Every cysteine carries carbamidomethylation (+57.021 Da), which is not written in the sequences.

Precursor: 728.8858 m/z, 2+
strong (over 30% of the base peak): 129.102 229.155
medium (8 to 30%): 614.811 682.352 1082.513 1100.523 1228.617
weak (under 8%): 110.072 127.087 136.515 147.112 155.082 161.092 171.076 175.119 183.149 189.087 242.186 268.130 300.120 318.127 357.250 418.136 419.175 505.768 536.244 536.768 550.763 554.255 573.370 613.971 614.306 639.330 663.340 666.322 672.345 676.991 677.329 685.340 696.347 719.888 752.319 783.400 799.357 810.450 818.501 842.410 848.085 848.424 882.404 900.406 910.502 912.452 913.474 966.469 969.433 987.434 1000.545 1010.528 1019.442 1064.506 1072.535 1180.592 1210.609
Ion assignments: 229.16 [y2 +PI], 357.25 [y3 +K], 910.50 [y8], 189.09 [b2 +TS], 318.13 [b3 +E], 419.18 [b4 +T], 799.36 [b7 +KHD], 900.41 [b8 +T], 987.43 [b9 +S], 1100.52 [b10 +L], 550.76 [b10 2+], 1228.62 [b11 +K], 614.81 [b11 2+], 663.34 [b12 2+ +P], 171.08 [b2-H2O], 300.12 [b3-H2O], 666.32 [b6-H2O], 969.43 [b9-H2O], 1082.51 [b10-H2O], 1210.61 [b11-H2O], 161.09 [a2], 242.19 [LK internal], 110.07 [immonium H]
Top candidate: TSETKHDTSLKPI [0.99]
PTMs: none; Elemental formula: C62H105N17O23; Theoretical neutral mass: 1455.7569 Da; Precursor error: +0.1 ppm; Matched intensity: 61%; Backbone bonds with an ion: 10 of 12; Protein's organism: Homo sapiens; Observed mass: 1455.757 Da; Order not shown by the fragments: T1-S2, H6-D7

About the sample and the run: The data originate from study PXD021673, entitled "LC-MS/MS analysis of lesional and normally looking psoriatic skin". The biological material was derived from Homo sapiens. Sample conditions: material: healthy skin; clinical group: healthy volunteer. The digesting enzyme was trypsin. Acquisition details: instrument Q Exactive, fragmentation HCD.